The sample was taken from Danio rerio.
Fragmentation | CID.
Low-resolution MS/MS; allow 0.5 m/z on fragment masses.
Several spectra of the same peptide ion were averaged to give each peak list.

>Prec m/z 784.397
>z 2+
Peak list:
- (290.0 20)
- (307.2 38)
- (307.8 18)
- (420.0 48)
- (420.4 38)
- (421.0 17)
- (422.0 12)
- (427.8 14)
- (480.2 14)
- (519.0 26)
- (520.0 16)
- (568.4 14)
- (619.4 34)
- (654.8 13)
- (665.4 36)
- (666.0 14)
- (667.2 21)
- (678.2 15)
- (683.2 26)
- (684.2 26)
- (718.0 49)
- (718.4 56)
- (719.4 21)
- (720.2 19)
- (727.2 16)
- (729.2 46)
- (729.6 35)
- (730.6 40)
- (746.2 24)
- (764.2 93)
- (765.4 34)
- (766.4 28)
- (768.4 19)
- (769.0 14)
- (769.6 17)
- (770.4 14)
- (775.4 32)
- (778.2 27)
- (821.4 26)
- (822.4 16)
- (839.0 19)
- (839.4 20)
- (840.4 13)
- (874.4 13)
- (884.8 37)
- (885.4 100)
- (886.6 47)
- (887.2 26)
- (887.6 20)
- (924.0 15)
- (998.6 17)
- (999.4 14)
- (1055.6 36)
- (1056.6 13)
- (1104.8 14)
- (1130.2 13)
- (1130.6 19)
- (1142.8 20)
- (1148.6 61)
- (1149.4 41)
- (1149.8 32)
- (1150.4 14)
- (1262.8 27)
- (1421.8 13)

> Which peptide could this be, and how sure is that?
DM[+15.9949]YSGLVGPLVIC[+57.0215]K
Probability: 99%
Alternative assignments: none found

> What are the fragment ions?
y8 885.4, b11 1148.6, y3 420.0, y8 isotope 886.6, y6 729.2, b11 isotope 1149.4, y2 307.2, y10 1055.6, precursor-H2O^2+ 775.4, b8-H2O 821.4, b6 683.2, b8 839.4, y2-NH3 290.0, y11 1142.8, b11-H2O 1130.6, y9 998.6, b8-H2O isotope 822.4, y13^2+ 727.2, y10 isotope 1056.6, b8 isotope 840.4, b13 1421.8

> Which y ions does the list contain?
y2, y3, y6, y8, y9, y10, y11 and y13.